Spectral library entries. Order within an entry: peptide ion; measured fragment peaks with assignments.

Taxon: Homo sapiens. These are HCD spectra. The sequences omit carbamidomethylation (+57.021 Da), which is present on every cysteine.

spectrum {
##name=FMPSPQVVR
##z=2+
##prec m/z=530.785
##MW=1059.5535
mz:120.081 int:100 (imm(F))
mz:129.103 int:21
mz:136.076 int:42
mz:157.097 int:114 (int PS-CO)
mz:158.097 int:61
mz:159.092 int:15
mz:175.119 int:54 (y(1))
mz:185.092 int:229 (int PS)
mz:185.165 int:36
mz:193.097 int:31
mz:201.124 int:22
mz:203.118 int:681
mz:207.113 int:17
mz:213.159 int:22
mz:225.197 int:28
mz:226.119 int:22 (int PQ)
mz:229.119 int:15
mz:251.121 int:523 (a(2))
mz:253.192 int:27
mz:262.090 int:30
mz:274.188 int:13 (y(2))
mz:279.117 int:120 (b(2))
mz:284.103 int:15
mz:284.197 int:36
mz:285.156 int:16
mz:299.687 int:150 (y(5)^2+)
mz:343.204 int:15 (y(6)^2+)
mz:369.226 int:38
mz:373.256 int:29 (y(3))
mz:391.730 int:238 (y(7)^2+)
mz:409.230 int:21
mz:501.315 int:31 (y(4))
mz:598.368 int:547 (y(5))
mz:629.336 int:19
mz:685.399 int:111 (y(6))
mz:689.357 int:15
mz:695.384 int:47
mz:764.438 int:25 (y(7)-H2O)
mz:776.406 int:13
mz:782.453 int:999 (y(7))
}
Estimated confidence: 0.99

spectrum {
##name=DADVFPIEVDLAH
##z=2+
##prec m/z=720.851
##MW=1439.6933
mz:110.071 int:38 (imm(H))
mz:120.081 int:69 (imm(F))
mz:141.065 int:26
mz:156.076 int:121 (y(1))
mz:159.076 int:182 (a(2))
mz:183.149 int:94 (int PI-CO)
mz:187.071 int:318 (b(2))
mz:187.107 int:136 (int DV-CO)
mz:211.143 int:50 (int PI)
mz:215.102 int:39 (int DV)
mz:219.148 int:45
mz:227.113 int:52 (y(2))
mz:230.113 int:51
mz:263.101 int:54
mz:284.087 int:54 (b(3)-H2O)
mz:289.117 int:26
mz:302.097 int:999 (b(3))
mz:317.148 int:27
mz:340.187 int:142 (int PIE)
mz:362.170 int:33 (int DVF)
mz:373.170 int:186 (a(4))
mz:401.165 int:152 (b(4))
mz:404.144 int:132
mz:439.257 int:63 (int PIEV)
mz:447.238 int:66 (y(8)^2+)
mz:449.164 int:64
mz:455.221 int:63 (y(4))
mz:503.213 int:41
mz:520.772 int:31 (y(9)^2+)
mz:528.265 int:25
mz:536.270 int:36
mz:548.232 int:31 (b(5))
mz:554.284 int:146 (int PIEVD)
mz:639.344 int:29
mz:667.364 int:56 (int PIEVDL)
mz:683.333 int:82 (y(6))
mz:738.400 int:65
mz:796.416 int:38 (y(7))
mz:893.469 int:212 (y(8))
mz:1040.537 int:89 (y(9))
}
Estimated confidence: 0.99

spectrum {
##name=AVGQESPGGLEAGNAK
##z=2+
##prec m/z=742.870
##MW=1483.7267
mz:129.102 int:108 (y(1)-H2O)
mz:136.076 int:28
mz:143.118 int:309 (a(2))
mz:147.113 int:55 (y(1))
mz:169.060 int:89
mz:171.112 int:251 (b(2))
mz:175.119 int:117
mz:186.087 int:288 (int GQ)
mz:218.149 int:29 (y(2))
mz:245.161 int:77
mz:258.108 int:27 (int QE)
mz:285.155 int:28 (int VGQ)
mz:298.103 int:60
mz:315.131 int:90 (int GQE)
mz:356.192 int:95 (b(4))
mz:385.135 int:47
mz:389.215 int:97 (y(4))
mz:402.159 int:29 (int GQES)
mz:411.196 int:54
mz:457.241 int:157 (y(10)^2+)
mz:460.250 int:146 (y(5))
mz:485.234 int:58 (b(5))
mz:550.262 int:92
mz:572.265 int:54 (b(6))
mz:589.294 int:92 (y(6))
mz:680.827 int:149
mz:689.832 int:907
mz:734.843 int:54
mz:759.394 int:72 (y(8))
mz:816.423 int:113 (y(9))
mz:829.397 int:74
mz:895.452 int:45
mz:896.446 int:64 (b(10))
mz:913.471 int:999 (y(10))
mz:1000.506 int:454 (y(11))
mz:1031.534 int:29
mz:1111.533 int:64 (y(12)-H2O)
mz:1129.546 int:229 (y(12))
mz:1314.628 int:133 (y(14))
mz:1315.610 int:86
}
Estimated confidence: 0.99